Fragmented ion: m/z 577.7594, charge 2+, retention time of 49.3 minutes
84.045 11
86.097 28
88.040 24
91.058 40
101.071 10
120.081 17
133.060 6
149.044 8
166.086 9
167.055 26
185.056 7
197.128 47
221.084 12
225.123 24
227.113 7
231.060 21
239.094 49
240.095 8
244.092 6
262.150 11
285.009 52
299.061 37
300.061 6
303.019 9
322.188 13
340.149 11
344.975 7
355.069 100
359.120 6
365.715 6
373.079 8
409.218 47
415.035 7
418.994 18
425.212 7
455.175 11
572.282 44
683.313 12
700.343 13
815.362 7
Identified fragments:
y1 +F	166.09
y2 +R	322.19
y3 +S	409.22
y4 +Y	572.28
y5 +Q	700.34
y6 +D	815.36
b2 +[-17.0265]-QL	225.12
b3 +D	340.15
b4 +D	455.18
y5-NH3	683.31
a1	84.05
a2	197.13
internal DDQ	359.12
L/I immonium	86.10
D immonium	88.04
Q immonium	101.07
F immonium	120.08
Sequences that fit:
- [-17.0265]-QLDDQYSRF, probability 0.99
Mods: cyclisation to pyroglutamate on the N-terminus | Molecular formula: C51H71N13O18 | Calculated mass: 1153.5040 Da | Explained intensity: 42% | Bonds covered: 7 of 8 | Precursor neutral mass: 1153.504 Da

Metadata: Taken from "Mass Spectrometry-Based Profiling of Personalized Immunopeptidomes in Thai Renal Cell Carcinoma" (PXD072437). The origin of the sample is Homo sapiens. Experimental condition: material: kidney tumour tissue; clinical group: renal cell carcinoma; extract: HLA class I immunopeptides (W6/32 immunoprecipitation); fraction: 3. Enzyme: none (no digestion step). The mass spectrometer was Q Exactive HF.